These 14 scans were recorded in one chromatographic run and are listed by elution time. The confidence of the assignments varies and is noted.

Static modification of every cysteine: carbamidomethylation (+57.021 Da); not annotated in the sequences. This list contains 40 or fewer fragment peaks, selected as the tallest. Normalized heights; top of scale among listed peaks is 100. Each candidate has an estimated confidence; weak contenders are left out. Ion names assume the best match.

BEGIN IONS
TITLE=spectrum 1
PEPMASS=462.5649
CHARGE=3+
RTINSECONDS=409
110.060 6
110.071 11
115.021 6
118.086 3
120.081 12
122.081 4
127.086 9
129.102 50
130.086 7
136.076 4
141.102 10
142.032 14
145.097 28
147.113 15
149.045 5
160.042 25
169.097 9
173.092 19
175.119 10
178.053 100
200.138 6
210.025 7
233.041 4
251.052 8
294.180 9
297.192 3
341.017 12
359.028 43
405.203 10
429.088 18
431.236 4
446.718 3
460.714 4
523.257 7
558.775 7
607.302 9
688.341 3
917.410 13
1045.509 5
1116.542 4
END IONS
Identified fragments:
147.113,y1 +K
294.180,y2 +F
431.236,y3 +H
688.341,y5 +QE
917.410,y7 +ND
1045.509,y8 +K
523.257,y8++
1116.542,y9 +A
558.775,y9++
607.302,y10++ +P
405.203,y10+++
173.092,b2 +AT
129.102,y1-H2O
130.086,y1-NH3
145.097,a2
297.192,PAK internal
110.071,immonium H
120.081,immonium F
Proposed peptide: ATPAKNDQEHFK
How sure: confident
Elemental formula: C60H92N18O20

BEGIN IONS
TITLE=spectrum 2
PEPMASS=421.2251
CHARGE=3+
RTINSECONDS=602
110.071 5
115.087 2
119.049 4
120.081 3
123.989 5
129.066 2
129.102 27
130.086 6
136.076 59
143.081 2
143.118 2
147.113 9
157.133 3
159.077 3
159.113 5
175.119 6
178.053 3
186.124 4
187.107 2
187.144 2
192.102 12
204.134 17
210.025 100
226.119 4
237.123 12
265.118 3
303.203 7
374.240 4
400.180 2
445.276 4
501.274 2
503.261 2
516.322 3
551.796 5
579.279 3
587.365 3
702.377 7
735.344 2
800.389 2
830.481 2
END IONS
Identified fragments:
147.113,y1 +K
735.344,y6
129.102,y1-H2O
130.086,y1-NH3
157.133,a2
Proposed peptide: LAQTINADCKK
How sure: tentative

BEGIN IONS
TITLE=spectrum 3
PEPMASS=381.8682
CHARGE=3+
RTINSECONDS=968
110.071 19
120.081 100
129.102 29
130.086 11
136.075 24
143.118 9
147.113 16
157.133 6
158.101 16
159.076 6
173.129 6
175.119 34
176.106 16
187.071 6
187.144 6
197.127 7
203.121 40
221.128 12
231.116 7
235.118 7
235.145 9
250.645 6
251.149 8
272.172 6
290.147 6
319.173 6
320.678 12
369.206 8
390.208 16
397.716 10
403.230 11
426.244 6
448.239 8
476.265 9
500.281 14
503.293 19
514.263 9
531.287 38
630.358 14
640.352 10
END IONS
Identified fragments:
175.119,y1 +R
319.173,y3 +GS
390.208,y4 +A
503.293,y5 +L
640.352,y6 +H
320.678,y6++
369.206,y7++ +P
397.716,y8++ +G
448.239,y9++ +T
231.116,b2-H2O
221.128,a2
159.076,TG internal
235.118,PH internal
251.149,HL internal
476.265,PHLAG internal
110.071,immonium H
120.081,immonium F
Proposed peptide: FTTGPHLAGSR
How sure: confident
Elemental formula: C50H78N16O15

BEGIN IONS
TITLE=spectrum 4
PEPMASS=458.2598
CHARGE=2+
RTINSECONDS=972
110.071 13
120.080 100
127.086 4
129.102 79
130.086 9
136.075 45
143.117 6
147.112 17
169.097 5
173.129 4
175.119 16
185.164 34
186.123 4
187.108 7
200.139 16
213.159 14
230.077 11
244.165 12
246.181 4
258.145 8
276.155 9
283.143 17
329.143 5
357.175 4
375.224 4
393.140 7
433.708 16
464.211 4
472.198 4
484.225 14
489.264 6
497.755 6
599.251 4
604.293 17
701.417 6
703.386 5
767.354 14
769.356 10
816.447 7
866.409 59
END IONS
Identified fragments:
147.112,y1 +K
246.181,y2 +V
701.417,y7
816.447,y8 +D
472.198,b5
129.102,y1-H2O
130.086,y1-NH3
187.108,a2
Proposed peptide: VDGAEVVVK
How sure: fairly confident
Elemental formula: C40H70N10O14

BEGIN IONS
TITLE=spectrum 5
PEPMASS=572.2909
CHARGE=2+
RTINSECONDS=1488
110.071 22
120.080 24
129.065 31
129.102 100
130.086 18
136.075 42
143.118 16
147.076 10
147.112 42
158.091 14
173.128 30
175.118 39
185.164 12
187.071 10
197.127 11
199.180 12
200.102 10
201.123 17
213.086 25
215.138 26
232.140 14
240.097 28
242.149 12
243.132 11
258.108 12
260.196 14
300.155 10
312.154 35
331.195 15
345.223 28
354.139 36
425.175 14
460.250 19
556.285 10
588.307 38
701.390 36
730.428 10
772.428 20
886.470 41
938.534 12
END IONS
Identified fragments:
175.118,y1 +R
232.140,y2 +G
345.223,y3 +L
460.250,y4 +D
588.307,y5 +Q
701.390,y6 +L
772.428,y7 +A
886.470,y8 +N
258.108,b2 +EQ
158.091,y1-NH3
240.097,b2-H2O
354.139,b3-H2O
425.175,b4-H2O
Proposed peptide: EQNALQDLGR
How sure: confident
Elemental formula: C46H78N16O18

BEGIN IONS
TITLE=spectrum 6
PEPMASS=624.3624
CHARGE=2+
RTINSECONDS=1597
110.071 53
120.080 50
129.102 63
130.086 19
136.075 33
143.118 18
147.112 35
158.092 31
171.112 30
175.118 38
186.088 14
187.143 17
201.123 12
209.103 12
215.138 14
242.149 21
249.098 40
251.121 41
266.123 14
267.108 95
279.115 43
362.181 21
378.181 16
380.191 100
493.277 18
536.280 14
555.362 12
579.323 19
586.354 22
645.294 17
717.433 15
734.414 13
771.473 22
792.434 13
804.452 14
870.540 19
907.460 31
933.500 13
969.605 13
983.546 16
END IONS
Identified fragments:
147.112,y1 +K
586.354,y6
771.473,y8 +GK
870.540,y9 +V
969.605,y10 +V
279.115,b2 +MF
378.181,b3 +V
129.102,y1-H2O
130.086,y1-NH3
251.121,a2
242.149,IAG internal
120.080,immonium F
Proposed peptide: MFVVGKPTIAGK
How sure: fairly confident
Elemental formula: C58H98N14O14S

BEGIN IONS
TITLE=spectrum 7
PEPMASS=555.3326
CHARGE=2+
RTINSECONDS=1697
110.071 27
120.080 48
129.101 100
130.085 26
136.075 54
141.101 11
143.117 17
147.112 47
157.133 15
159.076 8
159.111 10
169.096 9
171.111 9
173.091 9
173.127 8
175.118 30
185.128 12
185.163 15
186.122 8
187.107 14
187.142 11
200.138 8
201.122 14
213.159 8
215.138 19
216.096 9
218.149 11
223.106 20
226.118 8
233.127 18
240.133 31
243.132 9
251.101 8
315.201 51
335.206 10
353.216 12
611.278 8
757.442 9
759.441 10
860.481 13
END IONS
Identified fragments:
147.112,y1 +K
218.149,y2 +A
315.201,y3 +P
757.442,y7
240.133,b2 +[Gln->pyro-Glu]-QK
353.216,b3 +I
129.101,y1-H2O
130.085,y1-NH3
200.138,y2-H2O
201.122,y2-NH3
223.106,b2-NH3
335.206,b3-H2O
Proposed peptide: [Gln->pyro-Glu]-QKIEVTIPAK
How sure: confident
Elemental formula: C51H88N12O15

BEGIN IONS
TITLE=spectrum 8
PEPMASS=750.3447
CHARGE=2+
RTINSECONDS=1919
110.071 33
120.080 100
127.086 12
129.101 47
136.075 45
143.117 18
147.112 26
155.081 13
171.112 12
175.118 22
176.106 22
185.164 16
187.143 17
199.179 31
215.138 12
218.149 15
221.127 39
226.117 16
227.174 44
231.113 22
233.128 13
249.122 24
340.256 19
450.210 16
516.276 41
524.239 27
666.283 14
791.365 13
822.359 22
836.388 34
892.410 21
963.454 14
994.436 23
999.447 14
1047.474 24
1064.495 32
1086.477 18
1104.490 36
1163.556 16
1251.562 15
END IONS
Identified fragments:
147.112,y1 +K
218.149,y2 +A
822.359,y7
1047.474,y9 +PQ
524.239,y9++
1104.490,y10 +G
1251.562,y11 +F
249.122,b2 +FT
129.101,y1-H2O
1086.477,y10-H2O
231.113,b2-H2O
221.127,a2
120.080,immonium F
Proposed peptide: FTFGPQNTMEEAK
How sure: confident
Elemental formula: C66H98N16O22S

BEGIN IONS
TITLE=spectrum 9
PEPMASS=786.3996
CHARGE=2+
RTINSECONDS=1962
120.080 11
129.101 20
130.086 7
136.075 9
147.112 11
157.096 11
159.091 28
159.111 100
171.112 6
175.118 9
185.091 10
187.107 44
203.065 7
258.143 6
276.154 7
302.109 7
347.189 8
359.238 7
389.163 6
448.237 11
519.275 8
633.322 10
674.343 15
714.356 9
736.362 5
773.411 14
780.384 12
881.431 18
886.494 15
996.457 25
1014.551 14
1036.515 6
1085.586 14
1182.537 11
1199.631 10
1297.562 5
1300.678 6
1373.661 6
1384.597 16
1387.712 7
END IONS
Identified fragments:
175.118,y1 +R
359.238,y3 +IA
674.343,y6 +AED
773.411,y7 +V
886.494,y8 +L
1014.551,y9 +Q
1085.586,y10 +A
1199.631,y11 +N
1300.678,y12 +T
1387.712,y13 +S
185.091,b2 +SP
881.431,b9-NH3
157.096,a2
Proposed peptide: SPSTNAQLVAEDIAR
How sure: fairly confident
Elemental formula: C65H110N20O25
Looks chimeric with: SVSDWDTFNATAEK (2+, m/z 785.85): y1 147.112, b2 187.107, y2 276.154, y3 347.189, b4 389.163, y4 448.237, y5 519.275, y7 780.384, y9 996.457, y10 1182.537, y11 1297.562, y12 1384.597

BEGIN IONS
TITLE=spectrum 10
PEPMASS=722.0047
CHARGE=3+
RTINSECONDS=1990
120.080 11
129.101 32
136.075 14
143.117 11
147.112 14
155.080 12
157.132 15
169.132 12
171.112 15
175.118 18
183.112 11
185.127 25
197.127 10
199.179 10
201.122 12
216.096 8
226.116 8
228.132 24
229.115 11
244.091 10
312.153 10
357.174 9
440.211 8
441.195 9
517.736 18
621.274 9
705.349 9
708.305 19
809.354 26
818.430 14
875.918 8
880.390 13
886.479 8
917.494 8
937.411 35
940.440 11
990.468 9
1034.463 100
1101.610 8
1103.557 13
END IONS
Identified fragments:
175.118,y1 +R
621.274,y4 +EMW
708.305,y5 +S
809.354,y6 +T
880.390,y7 +A
937.411,y8 +G
1034.463,y9 +P
517.736,y9++
228.132,b2 +LN
357.174,b3 +E
440.211,b4-H2O
441.195,b4-NH3
155.080,PG internal
201.122,LD-CO internal
216.096,TN internal
226.116,QP internal
229.115,LD internal
244.091,NE internal
Proposed peptide: LNETLDTTNQPGATSEMWR
How sure: confident
Elemental formula: C90H142N26O34S

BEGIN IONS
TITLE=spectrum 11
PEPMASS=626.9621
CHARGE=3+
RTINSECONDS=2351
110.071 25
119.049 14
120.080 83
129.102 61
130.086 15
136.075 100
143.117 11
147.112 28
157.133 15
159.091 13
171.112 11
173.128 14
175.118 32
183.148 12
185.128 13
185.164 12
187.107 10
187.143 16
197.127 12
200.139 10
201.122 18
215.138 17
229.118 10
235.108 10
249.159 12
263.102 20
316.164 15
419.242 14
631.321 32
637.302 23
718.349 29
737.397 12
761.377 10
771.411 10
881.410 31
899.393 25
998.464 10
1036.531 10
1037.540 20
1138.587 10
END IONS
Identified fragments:
175.118,y1 +R
419.242,y3 +ML
631.321,y5 +PD
316.164,y5++
718.349,y6 +S
881.410,y7 +Y
637.302,b6
899.393,b8 +FD
998.464,b9 +V
235.108,FD-CO internal
263.102,FD internal
110.071,immonium H
120.080,immonium F
136.075,immonium Y
Proposed peptide: THNQGVFDVYSPDMLR
How sure: fairly confident
Elemental formula: C82H123N23O26S

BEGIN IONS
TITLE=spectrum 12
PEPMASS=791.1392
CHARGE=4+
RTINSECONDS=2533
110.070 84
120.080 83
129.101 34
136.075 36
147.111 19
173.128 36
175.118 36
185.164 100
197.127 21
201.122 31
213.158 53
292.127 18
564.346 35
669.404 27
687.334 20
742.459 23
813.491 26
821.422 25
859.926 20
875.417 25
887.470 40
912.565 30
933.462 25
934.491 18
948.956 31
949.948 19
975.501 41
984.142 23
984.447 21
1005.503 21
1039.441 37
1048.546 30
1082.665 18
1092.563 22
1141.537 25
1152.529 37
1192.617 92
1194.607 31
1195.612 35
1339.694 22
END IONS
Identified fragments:
175.118,y1 +R
669.404,y6
887.470,y8 +SM
1192.617,y11 +PAH
1339.694,y12 +F
875.417,y16++
948.956,y17++ +F
1005.503,y18++ +I
213.158,b2 +VL
1039.441,b10
1152.529,b11 +I
185.164,a2
110.070,immonium H
120.080,immonium F
Proposed peptide: VLAEMGHGDEIIFSDAHFPAHSMGPQVIR
How sure: fairly confident
Elemental formula: C140H213N39O41S2

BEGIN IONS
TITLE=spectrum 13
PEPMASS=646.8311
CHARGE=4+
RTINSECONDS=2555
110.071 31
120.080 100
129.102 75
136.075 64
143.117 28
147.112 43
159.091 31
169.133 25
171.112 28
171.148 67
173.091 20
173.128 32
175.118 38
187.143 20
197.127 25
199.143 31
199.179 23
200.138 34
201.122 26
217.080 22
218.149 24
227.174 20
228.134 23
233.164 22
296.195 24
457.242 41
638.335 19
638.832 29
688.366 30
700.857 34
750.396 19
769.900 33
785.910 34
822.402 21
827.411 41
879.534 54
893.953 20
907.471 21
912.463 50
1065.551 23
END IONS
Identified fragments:
147.112,y1 +K
218.149,y2 +A
700.857,y12++
750.396,y13++ +V
785.910,y14++ +A
893.953,y16++ +SE
199.143,b2 +VV
129.102,y1-H2O
200.138,y2-H2O
201.122,y2-NH3
171.148,a2
228.134,AVG internal
110.071,immonium H
120.080,immonium F
Proposed peptide: VVESIAAQSEAVGDQFEKIEHVAK
How sure: fairly confident
Elemental formula: C113H182N30O39

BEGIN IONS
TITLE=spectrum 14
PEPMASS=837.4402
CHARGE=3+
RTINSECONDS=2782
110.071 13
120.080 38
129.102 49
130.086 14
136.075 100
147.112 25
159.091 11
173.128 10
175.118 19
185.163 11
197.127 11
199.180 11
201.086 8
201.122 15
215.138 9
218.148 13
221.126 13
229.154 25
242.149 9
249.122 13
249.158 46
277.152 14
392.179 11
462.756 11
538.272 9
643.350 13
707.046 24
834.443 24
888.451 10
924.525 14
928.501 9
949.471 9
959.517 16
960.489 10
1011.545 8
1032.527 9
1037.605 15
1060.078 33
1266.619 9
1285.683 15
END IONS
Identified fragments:
147.112,y1 +K
218.148,y2 +A
888.451,y8
959.517,y9 +A
1285.683,y12 +PTK
643.350,y12++
1011.545,y18++
1060.078,y19++ +P
707.046,y19+++
277.152,b2 +YL
392.179,b3 +D
129.102,y1-H2O
130.086,y1-NH3
201.122,y2-NH3
249.158,a2
201.086,AE internal
110.071,immonium H
120.080,immonium F
136.075,immonium Y
Proposed peptide: YLDPPLHEFLPTKAEDIEALAK
How sure: fairly confident
Elemental formula: C117H180N26O35

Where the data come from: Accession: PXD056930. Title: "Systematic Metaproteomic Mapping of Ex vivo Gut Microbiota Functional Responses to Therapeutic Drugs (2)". The sample: organism: human gut metagenome; material: feces (ex vivo cultured gut microbiota). The proteins were cleaved with trypsin. Spectra from Orbitrap Exploris 480, fragmentation method HCD.